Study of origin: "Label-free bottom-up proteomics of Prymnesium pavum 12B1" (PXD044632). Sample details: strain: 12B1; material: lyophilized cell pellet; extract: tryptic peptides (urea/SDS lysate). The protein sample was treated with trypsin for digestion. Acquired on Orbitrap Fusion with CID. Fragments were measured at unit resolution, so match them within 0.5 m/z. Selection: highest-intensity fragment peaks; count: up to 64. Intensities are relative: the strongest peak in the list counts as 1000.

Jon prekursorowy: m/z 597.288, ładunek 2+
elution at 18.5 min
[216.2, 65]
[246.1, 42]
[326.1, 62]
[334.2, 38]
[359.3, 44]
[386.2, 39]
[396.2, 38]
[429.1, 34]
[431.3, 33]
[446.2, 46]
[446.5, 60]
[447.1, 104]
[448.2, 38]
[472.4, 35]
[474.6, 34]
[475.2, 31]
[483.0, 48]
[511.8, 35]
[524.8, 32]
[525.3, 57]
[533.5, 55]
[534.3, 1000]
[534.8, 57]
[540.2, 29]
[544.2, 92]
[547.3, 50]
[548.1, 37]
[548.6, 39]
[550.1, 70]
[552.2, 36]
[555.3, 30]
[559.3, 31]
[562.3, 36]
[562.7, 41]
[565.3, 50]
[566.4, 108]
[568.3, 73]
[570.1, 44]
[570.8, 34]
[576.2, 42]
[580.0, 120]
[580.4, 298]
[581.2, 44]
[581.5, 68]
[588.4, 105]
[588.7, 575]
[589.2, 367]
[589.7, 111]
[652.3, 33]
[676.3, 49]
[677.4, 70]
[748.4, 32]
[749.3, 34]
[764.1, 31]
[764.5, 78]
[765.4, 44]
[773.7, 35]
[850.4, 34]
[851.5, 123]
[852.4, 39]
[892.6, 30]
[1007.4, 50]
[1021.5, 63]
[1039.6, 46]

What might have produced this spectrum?
AGSQSSETSLAR
Match probability: 0.99

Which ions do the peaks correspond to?
216.2 → b3
246.1 → y2
359.3 → y3
431.3 → b5
446.5 → y4
547.3 → y5
588.7 → prec-H2O 2+
589.2 → prec-NH3 2+
748.4 → b8

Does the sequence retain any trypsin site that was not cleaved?
None.

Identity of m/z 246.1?
Peak at m/z 246.1, assigned y2: the last 2 residues (AR), charge 1+.

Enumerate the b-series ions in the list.
b3, b5 and b8.

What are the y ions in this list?
y2, y3, y4 and y5.